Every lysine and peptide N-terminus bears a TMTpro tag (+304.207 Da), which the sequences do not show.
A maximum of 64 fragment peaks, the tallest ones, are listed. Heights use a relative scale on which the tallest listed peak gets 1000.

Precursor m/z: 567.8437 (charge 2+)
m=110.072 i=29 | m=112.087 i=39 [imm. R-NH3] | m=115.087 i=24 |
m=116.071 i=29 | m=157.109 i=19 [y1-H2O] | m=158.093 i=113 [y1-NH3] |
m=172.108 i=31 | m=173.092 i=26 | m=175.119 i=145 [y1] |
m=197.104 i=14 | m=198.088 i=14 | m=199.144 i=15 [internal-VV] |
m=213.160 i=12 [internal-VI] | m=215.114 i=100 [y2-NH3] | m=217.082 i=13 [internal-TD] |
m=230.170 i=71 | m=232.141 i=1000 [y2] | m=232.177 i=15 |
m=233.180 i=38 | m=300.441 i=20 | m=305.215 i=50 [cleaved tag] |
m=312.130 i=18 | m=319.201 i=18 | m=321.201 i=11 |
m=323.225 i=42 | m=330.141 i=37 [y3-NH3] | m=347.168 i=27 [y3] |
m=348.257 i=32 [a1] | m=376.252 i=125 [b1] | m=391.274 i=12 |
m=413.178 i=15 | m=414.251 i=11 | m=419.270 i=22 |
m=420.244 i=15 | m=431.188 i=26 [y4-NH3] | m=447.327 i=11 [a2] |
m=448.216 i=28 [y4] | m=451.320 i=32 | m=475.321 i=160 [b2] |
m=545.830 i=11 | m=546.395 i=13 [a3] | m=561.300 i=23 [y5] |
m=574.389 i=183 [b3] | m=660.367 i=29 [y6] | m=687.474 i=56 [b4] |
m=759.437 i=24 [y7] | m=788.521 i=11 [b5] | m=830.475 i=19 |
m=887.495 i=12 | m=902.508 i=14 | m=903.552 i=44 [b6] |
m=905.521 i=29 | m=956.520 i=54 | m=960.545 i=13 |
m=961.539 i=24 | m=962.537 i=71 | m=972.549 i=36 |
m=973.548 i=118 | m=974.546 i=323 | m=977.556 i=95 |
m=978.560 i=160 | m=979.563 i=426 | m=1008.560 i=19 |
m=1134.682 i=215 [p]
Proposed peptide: AVVITDGR
Conf.: 99%
Alternatives: n/a
Modified residues: only the fixed ones | Chemical formula: C43[13C]7H88N12[15N]2O15 | Matched intensity: 57% | Bond coverage: 7 of 7 | Protein: Collagen alpha-2(VI) chain (COL6A2, P12110) | Protein positions: 727-734 | Specificity: one end was not made by the enzyme

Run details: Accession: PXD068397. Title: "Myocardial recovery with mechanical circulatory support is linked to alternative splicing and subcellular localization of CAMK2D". In terms of species, the sample is from Homo sapiens. Digestion: trypsin. Acquisition was done on Q Exactive HF-X. Note that fragments of known charge are reported as if singly charged.